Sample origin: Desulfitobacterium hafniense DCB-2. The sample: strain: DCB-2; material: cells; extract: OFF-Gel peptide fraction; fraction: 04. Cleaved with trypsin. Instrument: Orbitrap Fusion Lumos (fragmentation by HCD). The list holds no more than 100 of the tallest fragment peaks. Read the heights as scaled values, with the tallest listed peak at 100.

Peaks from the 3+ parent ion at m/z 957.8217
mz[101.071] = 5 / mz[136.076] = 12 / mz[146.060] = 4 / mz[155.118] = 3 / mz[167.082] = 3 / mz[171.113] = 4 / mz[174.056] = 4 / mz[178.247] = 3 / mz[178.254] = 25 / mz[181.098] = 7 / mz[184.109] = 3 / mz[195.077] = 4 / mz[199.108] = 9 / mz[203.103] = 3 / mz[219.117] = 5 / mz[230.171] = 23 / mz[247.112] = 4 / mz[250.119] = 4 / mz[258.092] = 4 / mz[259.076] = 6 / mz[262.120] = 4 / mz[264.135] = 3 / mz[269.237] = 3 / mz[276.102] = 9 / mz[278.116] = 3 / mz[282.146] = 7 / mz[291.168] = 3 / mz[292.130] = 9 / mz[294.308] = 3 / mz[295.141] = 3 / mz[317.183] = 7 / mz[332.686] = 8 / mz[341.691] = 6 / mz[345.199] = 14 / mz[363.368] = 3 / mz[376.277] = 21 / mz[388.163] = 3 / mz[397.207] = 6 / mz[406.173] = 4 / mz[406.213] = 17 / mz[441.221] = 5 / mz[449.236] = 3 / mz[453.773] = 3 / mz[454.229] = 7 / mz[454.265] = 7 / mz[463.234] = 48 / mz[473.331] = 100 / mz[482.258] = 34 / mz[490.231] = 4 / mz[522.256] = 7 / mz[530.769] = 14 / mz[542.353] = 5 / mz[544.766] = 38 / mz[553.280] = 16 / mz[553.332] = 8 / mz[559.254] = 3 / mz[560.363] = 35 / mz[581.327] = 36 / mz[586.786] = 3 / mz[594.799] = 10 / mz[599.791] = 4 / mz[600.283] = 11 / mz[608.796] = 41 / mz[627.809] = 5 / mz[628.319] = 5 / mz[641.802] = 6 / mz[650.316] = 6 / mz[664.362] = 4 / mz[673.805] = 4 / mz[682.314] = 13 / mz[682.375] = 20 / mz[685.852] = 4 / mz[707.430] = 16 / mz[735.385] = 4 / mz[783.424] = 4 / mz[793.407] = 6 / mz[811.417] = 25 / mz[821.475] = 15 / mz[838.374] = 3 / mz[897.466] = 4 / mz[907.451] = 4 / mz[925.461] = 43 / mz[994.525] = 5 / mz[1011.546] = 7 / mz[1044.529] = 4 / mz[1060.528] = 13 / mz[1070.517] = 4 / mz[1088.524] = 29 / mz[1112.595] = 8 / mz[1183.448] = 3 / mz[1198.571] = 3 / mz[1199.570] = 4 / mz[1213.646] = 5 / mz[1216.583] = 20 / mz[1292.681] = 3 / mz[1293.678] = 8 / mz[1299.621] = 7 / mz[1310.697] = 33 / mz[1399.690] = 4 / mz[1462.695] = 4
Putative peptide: [TMT6plex]-DHVTENYQM[Oxidation]VVPTTW[Trp->Kynurenin]NFSPK[TMT6plex]
Confidence: very likely, 90%
Calculated monoisotopic mass: 2870.4315 Da; Share of listed intensity explained: 82%; Cleavages seen: 19 of 19; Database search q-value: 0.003; Protein match: Hydrogen:quinone oxidoreductase (Dhaf_2742, B8FWF6); Location: 441-460; Species: Desulfitobacterium hafniense; Precursor neutral mass: 2870.443 Da
Marked peaks:
376.28 → y1
473.33 → y2
560.36 → y3
707.43 → y4
821.48 → y5
1011.55 → y6
1112.60 → y7
1213.65 → y8
1310.70 → y9
345.20 → b1
482.26 → b2
581.33 → b3
291.17 → b3++
682.38 → b4
341.69 → b4++
811.42 → b5
406.21 → b5++
925.46 → b6
463.23 → b6++
1088.52 → b7
544.77 → b7++
1216.58 → b8
608.80 → b8++
682.31 → b9++
1462.70 → b10
542.35 → y3-H2O
994.53 → y6-NH3
1292.68 → y9-H2O
1293.68 → y9-NH3
664.36 → b4-H2O
332.69 → b4-H2O++
793.41 → b5-H2O
397.21 → b5-H2O++
907.45 → b6-H2O
454.23 → b6-H2O++
1070.52 → b7-H2O
1198.57 → b8-H2O
599.79 → b8-H2O++
600.28 → b8-NH3++
1299.62 → b9-CH4SO
673.81 → b9-NH3++
454.27 → a2
553.33 → a3
783.42 → a5
897.47 → a6
1060.53 → a7
171.11 → PT-CO internal
181.10 → PT-H2O internal
199.11 → PT internal
203.10 → TT internal
219.12 → M[Oxidation]V-CO internal
247.11 → M[Oxidation]V internal
250.12 → NY-CO internal
262.12 → NF internal
264.14 → YQ-CO internal
276.10 → QM[Oxidation] internal
278.12 → NY internal
292.13 → YQ internal
406.17 → NYQ internal
490.23 → PTTW[Trp->Kynurenin] internal
101.07 → immonium Q
136.08 → immonium Y
230.17 → whole tag
1199.57 → b8-H2O 13C